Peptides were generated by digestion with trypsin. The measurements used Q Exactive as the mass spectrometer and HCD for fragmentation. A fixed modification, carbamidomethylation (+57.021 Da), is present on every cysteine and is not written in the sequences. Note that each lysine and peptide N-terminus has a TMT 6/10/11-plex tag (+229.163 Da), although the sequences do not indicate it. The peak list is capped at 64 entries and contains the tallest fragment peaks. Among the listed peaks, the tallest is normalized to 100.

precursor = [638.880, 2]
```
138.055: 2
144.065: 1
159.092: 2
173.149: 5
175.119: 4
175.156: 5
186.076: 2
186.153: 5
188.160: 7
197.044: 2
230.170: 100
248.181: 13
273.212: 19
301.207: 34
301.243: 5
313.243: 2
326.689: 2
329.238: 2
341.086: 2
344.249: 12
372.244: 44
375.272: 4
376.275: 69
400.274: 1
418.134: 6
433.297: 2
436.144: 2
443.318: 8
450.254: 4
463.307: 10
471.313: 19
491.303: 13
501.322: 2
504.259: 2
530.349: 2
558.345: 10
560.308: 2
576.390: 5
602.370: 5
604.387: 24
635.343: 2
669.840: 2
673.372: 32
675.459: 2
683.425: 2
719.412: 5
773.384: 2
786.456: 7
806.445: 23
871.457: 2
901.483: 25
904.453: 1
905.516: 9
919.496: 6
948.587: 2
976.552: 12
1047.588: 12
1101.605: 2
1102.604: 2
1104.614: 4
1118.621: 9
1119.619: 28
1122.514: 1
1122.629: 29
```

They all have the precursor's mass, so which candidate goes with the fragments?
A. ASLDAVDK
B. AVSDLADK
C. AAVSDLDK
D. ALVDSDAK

It's C: AAVSDLDK. The number of matched b and y ions is 7 for A, 7 for B, 14 for C and 4 for D.

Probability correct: 99%
Peak annotations: 230.170 [intact tag]; 376.275 [y1]; 372.244 [b2]; 301.207 [b1]; 673.372 [b5]; 901.483 [b7]; 604.387 [y3]; 806.445 [y5]; 471.313 [b3]; 273.212 [a1]; 491.303 [y2]; 976.552 [y7]; 344.249 [a2]; 558.345 [b4]; 905.516 [y6]; 443.318 [a3]; 786.456 [b6]; 719.412 [y4]; 530.349 [a4]